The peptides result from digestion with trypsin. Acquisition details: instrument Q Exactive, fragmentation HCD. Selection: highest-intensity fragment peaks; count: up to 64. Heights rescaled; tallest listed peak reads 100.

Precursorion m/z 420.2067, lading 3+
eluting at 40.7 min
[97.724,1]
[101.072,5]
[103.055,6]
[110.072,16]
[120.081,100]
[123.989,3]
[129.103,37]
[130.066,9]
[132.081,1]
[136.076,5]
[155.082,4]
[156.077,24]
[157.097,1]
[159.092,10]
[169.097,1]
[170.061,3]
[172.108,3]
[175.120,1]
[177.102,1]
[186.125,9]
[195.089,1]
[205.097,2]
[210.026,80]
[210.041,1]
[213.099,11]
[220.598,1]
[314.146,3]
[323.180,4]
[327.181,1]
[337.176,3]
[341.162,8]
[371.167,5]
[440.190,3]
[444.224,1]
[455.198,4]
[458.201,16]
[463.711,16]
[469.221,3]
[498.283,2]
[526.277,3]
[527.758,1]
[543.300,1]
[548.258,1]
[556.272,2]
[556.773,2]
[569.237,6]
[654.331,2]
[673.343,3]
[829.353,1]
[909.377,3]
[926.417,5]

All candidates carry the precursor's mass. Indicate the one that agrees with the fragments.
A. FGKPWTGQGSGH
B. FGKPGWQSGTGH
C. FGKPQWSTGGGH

Best fit: B

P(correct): 0.99
Fragment assignments: 156.077 = y1 +H; 213.099 = y2 +G; 314.146 = y3 +T; 371.167 = y4 +G; 458.201 = y5 +S; 829.353 = y8 +GWQ; 926.417 = y9 +P; 463.711 = y9(2+); 527.758 = y10(2+) +K; 556.272 = y11(2+) +G; 205.097 = b2 +FG; 673.343 = b6; 337.176 = b6(2+); 195.089 = y2-18; 440.190 = y5-18; 220.598 = y5-18(2+); 569.237 = y6-17; 909.377 = y9-17; 455.198 = y9-17(2+); 177.102 = a2; 155.082 = internal-PG; 186.125 = internal-GK; 341.162 = internal-PGW; 469.221 = internal-PGWQ; 101.072 = Imm-Q; 110.072 = Imm-H; 120.081 = Imm-F; 159.092 = Imm-W; 556.773 = y11(2+) M+1